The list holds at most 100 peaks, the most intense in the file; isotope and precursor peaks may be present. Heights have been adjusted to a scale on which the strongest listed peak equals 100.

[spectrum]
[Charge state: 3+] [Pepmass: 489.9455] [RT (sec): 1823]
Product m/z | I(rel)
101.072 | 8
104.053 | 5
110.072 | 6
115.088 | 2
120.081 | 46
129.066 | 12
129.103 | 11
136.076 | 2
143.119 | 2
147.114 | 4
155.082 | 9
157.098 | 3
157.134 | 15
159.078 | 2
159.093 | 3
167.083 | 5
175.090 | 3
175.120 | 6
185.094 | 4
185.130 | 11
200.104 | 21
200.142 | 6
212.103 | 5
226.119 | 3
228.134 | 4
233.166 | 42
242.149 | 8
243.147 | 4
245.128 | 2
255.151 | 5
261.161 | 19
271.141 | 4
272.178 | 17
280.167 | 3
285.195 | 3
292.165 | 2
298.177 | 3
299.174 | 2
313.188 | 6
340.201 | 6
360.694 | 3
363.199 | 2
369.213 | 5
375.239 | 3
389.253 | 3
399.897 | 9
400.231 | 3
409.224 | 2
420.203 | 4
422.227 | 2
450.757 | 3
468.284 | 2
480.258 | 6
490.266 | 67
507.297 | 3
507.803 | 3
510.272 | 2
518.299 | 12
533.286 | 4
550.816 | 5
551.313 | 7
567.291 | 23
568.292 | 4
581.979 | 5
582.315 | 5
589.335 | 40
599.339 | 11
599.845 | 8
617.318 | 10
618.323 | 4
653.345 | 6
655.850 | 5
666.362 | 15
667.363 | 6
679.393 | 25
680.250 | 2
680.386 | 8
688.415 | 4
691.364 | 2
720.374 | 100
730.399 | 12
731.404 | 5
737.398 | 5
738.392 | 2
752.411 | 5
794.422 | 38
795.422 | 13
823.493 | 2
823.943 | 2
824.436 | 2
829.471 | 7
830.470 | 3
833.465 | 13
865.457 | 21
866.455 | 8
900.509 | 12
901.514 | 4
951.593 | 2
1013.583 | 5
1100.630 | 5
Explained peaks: 175.12 is y1 +R, 409.22 is y3 +FS, 480.26 is y4 +A, 617.32 is y5 +H, 730.40 is y6 +I, 829.47 is y7 +V, 900.51 is y8 +A, 450.76 is y8(2+), 1013.58 is y9 +L, 507.30 is y9(2+), 1100.63 is y10 +S, 550.82 is y10(2+), 599.34 is y11(2+) +P, 129.07 is b2 +GA, 200.10 is b3 +A, 271.14 is b4 +A, 245.13 is y2-17, 101.07 is a2, 243.15 is a4, 280.17 is int. PSL-18, 298.18 is int. PSL, 369.21 is int. APSL, 468.28 is int. PSLAV, 110.07 is imm. H, 120.08 is imm. F, 507.80 is y9(2+) 13C, 599.85 is y11(2+) 13C, 618.32 is y5 13C, 731.40 is y6 13C, 830.47 is y7 13C, 901.51 is y8 13C
Ranking:
1. GAAAPSLAVIHAFSR (almost certain, 99%)
Chemical formula: C66H106N20O18
Explained intensity: 25%
Bond coverage: 12 of 14
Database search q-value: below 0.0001
Protein match: Sensory/regulatory protein RpfC (C3Y92_00205, A0A4P6HFP0)
Observed mass: 1466.815 Da
Probably co-isolated: IAGAVGFSTR (2+, m/z 489.77): 185.13 is b2, 242.15 is b3, 313.19 is b4, 363.20 is y3, 510.27 is y4, 567.29 is y5, 666.36 is y6, 737.40 is y7, 794.42 is y8, 865.46 is y9

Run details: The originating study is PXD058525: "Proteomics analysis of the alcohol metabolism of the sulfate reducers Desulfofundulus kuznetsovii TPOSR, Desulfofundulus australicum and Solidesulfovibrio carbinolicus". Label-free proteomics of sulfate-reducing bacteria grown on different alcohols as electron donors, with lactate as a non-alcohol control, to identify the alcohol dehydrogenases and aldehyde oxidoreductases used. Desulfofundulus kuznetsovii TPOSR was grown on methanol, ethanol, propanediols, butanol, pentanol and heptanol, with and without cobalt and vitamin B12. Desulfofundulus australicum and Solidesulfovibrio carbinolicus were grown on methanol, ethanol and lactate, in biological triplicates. Recorded for this sample: material: cells; genotype: wild type; treatment: electron donor: methanol; dose: 20 mM; medium: sulfate basal medium with cobalt and vitamin B12; time: mid-exponential phase. Proteolysis: trypsin. Instrument and fragmentation method: Orbitrap Exploris 480, HCD.